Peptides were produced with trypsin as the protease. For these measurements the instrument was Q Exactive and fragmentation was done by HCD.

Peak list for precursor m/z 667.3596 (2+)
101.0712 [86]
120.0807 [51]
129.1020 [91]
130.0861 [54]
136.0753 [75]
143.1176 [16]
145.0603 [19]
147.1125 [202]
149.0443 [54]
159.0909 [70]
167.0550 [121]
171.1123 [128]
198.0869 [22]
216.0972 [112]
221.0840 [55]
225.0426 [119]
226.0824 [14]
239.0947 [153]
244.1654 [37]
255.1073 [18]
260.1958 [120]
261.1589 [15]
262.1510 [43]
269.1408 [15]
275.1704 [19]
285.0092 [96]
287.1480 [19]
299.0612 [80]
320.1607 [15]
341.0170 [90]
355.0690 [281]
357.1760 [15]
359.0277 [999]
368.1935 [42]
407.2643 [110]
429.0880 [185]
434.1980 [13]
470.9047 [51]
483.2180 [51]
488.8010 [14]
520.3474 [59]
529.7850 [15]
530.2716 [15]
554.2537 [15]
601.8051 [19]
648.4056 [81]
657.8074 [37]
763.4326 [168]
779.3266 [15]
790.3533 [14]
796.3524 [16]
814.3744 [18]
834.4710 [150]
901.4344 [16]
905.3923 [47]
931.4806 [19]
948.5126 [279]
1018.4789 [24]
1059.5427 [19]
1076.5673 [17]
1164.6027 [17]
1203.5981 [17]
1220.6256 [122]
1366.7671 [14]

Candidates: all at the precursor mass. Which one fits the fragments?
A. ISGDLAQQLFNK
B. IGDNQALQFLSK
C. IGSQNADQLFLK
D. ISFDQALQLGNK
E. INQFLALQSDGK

C.

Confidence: 99%
Fragment assignments:
948.5126,y8
147.1125,y1
763.4326,y6
834.4710,y7
171.1123,b2
1220.6256,y11
260.1958,y2
407.2643,y3
129.1020,y1-H2O
101.0712,imm. Q
648.4056,y5
520.3474,y4
130.0861,y1-NH3
483.2180,b5-NH3
120.0807,imm. F
368.1935,b4-H2O
1059.5427,y9-NH3
601.8051,y11-H2O^2
931.4806,y8-NH3
814.3744,b8
1203.5981,y11-NH3
1076.5673,y9
143.1176,a2
796.3524,b8-H2O
554.2537,b6-NH3
357.1760,internal DQL
529.7850,y9-H2O^2
530.2716,y9-NH3^2